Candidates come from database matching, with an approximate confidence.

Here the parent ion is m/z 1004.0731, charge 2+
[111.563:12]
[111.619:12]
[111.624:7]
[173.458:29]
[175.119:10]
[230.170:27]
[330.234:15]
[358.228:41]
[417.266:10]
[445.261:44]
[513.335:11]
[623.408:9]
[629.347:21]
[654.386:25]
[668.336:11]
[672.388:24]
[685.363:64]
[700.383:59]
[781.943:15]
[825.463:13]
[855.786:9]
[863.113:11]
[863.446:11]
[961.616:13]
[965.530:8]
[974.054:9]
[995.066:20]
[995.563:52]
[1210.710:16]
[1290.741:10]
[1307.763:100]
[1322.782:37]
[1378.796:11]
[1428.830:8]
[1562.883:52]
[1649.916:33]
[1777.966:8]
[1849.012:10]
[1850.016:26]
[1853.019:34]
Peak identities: 175.119 y1; 230.170 cleaved tag; 330.234 a1; 358.228 b1; 417.266 a2; 445.261 b2; 623.408 int PPAK[+229.1629]; 629.347 b4; 654.386 y10²⁺; 668.336 y6-NH3; 672.388 a5; 685.363 y6; 700.383 b5; 781.943 y13²⁺; 825.463 y14²⁺; 965.530 b8; 995.066 precursor-H2O²⁺; 995.563 precursor-NH3²⁺; 1210.710 y9; 1290.741 y10-NH3; 1307.763 y10; 1322.782 b9; 1378.796 y11; 1562.883 y13; 1649.916 y14
Call: [+229.1629]-QSPSAPPAK[+229.1629]PPSTQR
Posterior probability: 0.99
Mods: a TMT 6/10/11-plex tag on the N-terminus and a TMT 6/10/11-plex tag on K9; Monoisotopic mass: 2006.1315 Da; Precursor error: +0.1 ppm; Matched intensity: 78%; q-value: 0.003; Observed mass: 2006.132 Da; Cleavage: one end was not made by the enzyme

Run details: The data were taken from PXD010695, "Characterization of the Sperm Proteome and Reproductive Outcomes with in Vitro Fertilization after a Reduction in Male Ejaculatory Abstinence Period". The sample was obtained from Homo sapiens. Proteolysis was carried out with trypsin. MS/MS on Orbitrap Fusion, fragmentation by HCD.